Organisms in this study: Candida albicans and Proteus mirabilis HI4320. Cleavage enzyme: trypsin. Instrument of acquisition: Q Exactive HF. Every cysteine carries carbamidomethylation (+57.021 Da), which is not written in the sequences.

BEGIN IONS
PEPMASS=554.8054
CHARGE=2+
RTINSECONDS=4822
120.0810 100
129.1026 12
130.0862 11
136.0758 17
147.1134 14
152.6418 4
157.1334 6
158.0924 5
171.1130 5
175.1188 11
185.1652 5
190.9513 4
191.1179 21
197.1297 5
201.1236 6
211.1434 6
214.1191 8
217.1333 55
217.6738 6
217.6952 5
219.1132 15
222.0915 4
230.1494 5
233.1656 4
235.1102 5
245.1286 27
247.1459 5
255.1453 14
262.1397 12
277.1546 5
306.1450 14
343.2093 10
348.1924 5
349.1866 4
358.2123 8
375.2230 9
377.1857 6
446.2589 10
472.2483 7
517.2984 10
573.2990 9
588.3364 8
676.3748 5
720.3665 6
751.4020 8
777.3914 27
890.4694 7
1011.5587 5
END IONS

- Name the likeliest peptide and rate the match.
  PFLYAAALDK
Match confidence: 0.99

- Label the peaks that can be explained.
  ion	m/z
immonium F	120.0810
y1-H2O	129.1026
y1-NH3	130.0862
immonium Y	136.0758
y1	147.1134
int AAA	214.1191
a2	217.1333
int YA	235.1102
b2	245.1286
y2	262.1397
int LY	277.1546
int YAA	306.1450
int LYA	348.1924
b3	358.2123
y3	375.2230
y4	446.2589
y5	517.2984
y6	588.3364
y7	751.4020
y9	1011.5587

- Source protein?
  Penicillin-binding protein 1A (mrcA, B4F031, Proteus mirabilis), residues 470 to 479.

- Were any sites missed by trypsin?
  Count: 0.

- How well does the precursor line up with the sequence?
  The deviation from the calculated m/z of 554.8055 is -0.2 ppm.